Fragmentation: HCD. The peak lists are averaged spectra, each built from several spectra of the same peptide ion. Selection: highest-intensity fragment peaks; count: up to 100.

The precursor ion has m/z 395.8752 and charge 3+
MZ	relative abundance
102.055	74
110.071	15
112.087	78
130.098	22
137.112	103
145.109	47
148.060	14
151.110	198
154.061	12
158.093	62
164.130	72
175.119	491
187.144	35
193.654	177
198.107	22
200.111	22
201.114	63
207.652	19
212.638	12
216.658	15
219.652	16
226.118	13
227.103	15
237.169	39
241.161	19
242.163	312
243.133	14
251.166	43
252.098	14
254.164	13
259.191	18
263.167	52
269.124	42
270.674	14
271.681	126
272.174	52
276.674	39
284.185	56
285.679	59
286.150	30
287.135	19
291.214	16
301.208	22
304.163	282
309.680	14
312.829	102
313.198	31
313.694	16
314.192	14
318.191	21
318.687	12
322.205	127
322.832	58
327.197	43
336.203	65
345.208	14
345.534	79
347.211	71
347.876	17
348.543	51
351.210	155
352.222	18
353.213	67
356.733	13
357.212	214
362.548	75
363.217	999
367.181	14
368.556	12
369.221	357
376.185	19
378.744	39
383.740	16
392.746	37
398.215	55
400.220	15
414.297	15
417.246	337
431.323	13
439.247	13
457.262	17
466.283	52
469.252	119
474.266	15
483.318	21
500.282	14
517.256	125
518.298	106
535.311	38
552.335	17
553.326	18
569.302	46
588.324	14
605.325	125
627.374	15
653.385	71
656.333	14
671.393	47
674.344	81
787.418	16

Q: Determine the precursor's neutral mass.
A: Mass (neutral) 1184.604 Da, computed as (m/z − 1.00728) × 3.

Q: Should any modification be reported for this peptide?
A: Yes, the following: an iTRAQ 4-plex tag on the N-terminus and phosphorylation on S3.

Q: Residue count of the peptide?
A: It has 8 residues.

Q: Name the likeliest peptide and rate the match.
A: [iTRAQ4plex]-RLS[Phospho]STLER
Estimated probability: 0.95

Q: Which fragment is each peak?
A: 175.119 is y1, 304.163 is y2, 417.246 is y3, 518.298 is y4, 605.325 is y5, 301.208 is b1, 151.110 is b1++, 414.297 is b2, 207.652 is b2++, 158.093 is y1-NH3, 286.150 is y2-H2O, 287.135 is y2-NH3, 400.220 is y3-NH3, 500.282 is y4-H2O, 674.344 is y6-H3PO4, 787.418 is y7-H3PO4, 483.318 is b3-H3PO4, 242.163 is b3-H3PO4++, 285.679 is b4-H3PO4++, 671.393 is b5-H3PO4, 336.203 is b5-H3PO4++, 376.185 is b5-H2O++, 392.746 is b6-H3PO4++, 457.262 is b7-H3PO4++, 363.217 is parent-H3PO4+++, 243.133 is LE internal, 102.055 is immonium E, 112.087 is immonium R-NH3, 145.109 is cleaved tag

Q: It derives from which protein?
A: Striated muscle-specific serine/threonine-protein kinase (Speg, Q62407), residues 2459 to 2466.

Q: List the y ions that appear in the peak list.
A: y1, y2, y3, y4 and y5.

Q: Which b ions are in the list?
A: b1 and b2.

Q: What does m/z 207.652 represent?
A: What appears at m/z 207.652 is b2++, namely the first 2 residues (RL), charge 2+.